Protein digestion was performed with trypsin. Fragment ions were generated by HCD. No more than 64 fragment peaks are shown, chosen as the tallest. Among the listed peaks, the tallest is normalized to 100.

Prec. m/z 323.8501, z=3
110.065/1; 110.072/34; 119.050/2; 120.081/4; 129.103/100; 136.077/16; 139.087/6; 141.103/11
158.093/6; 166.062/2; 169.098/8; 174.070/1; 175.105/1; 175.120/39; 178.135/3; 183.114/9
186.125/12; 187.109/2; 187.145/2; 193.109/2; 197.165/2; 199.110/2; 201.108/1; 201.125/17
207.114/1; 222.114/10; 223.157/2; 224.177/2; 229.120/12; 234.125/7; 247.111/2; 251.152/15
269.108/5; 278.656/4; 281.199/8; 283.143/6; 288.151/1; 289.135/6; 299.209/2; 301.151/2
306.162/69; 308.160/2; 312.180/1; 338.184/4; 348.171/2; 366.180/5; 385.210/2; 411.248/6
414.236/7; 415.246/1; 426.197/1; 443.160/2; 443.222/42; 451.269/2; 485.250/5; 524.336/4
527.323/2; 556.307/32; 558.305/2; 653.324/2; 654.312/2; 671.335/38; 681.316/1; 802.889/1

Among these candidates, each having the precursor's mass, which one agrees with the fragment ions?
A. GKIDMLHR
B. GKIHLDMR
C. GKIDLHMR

C, namely GKIDLHMR. Matching the b and y ions to the spectrum gives 8 for A, 5 for B and 11 for C.

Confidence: secure
Assignments:
306.162 y2
443.222 y3
175.120 y1
671.335 y5
110.072 Imm-H
556.307 y4
201.125 int(ID-28)
251.152 int(LH)
186.125 b2
229.120 int(ID)
141.103 b3-18^2+
222.114 y3^2+
281.199 b3-18
169.098 b2-17
414.236 b4
289.135 y2-17
158.093 y1-17
269.108 int(HM)
366.180 int(DLH)
278.656 y4^2+
654.312 y5-17
653.324 y5-18
299.209 b3
223.157 int(LH-28)
199.110 b4-17^2+
527.323 b5
426.197 y3-17
288.151 y2-18